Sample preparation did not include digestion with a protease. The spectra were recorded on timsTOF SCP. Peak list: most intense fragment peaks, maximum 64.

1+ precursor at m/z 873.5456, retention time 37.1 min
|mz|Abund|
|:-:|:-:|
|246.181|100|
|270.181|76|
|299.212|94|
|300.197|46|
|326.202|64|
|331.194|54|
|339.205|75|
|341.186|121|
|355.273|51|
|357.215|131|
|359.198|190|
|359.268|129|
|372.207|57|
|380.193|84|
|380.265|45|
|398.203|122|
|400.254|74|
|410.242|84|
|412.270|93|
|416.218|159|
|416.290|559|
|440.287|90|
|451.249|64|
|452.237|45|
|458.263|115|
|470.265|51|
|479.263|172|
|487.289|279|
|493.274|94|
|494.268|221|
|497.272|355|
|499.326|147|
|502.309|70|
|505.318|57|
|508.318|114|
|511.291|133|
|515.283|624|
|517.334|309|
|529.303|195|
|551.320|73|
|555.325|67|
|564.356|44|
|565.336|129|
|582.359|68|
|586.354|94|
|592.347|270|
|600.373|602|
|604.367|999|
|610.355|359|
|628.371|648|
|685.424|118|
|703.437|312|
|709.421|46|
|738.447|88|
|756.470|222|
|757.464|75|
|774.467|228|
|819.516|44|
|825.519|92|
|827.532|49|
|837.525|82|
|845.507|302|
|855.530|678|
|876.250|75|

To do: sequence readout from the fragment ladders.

Neutral mass 872.538 Da (precursor m/z 873.5456, 1+).

In the y series, reading runs from the C-terminus and begins at water plus a proton (19.018):
y2 246.181: +227.163 = a gap that may be K + V (this step gives no order)
y3 359.268: +113.087 = L/I
y4 416.290: +57.022 = G
y5 517.334: +101.044 = T
y6 604.367: +87.033 = S
y7 703.437: +99.070 = V
Interval from the last y ion to the full peptide (MH+): 170.11 = a gap that may be A + V, or G + L/I (this step gives no order)

With a proton (1.007) as the starting point, the b ladder from the N-terminus reads:
b? 270.181: +269.174 = a gap that may be L/I + R (this step gives no order)
b? 357.215: +87.034 = S
b? 458.263: +101.048 = T
b? 515.283: +57.020 = G
b? 628.371: +113.088 = L/I
b? 756.470: +128.099 = K
Spacing between the final b ion and MH+ minus water: 99.07 = V

Result: {170.11}VSTGLKV, incomplete where a mass is shown. Each L may be isoleucine.

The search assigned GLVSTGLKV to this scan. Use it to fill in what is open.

GL weighs 170.106, for the gap of 170.11.
Calculated mass 872.533 Da; observed 872.538 Da.

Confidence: confident
Annotation: 246.181 -> y2, 270.181 -> b3, 299.212 -> GLK internal, 300.197 -> LVS internal, 339.205 -> b4-H2O, 357.215 -> b4, 359.198 -> STGL internal, 359.268 -> y3, 400.254 -> TGLK internal, 416.290 -> y4, 458.263 -> b5, 487.289 -> a6, 497.272 -> b6-H2O, 499.326 -> y5-H2O, 515.283 -> b6, 517.334 -> y5, 586.354 -> y6-H2O, 600.373 -> a7, 604.367 -> y6, 610.355 -> b7-H2O, 628.371 -> b7, 685.424 -> y7-H2O, 703.437 -> y7, 738.447 -> b8-H2O, 756.470 -> b8, 757.464 -> b8 isotope, 855.530 -> parent-H2O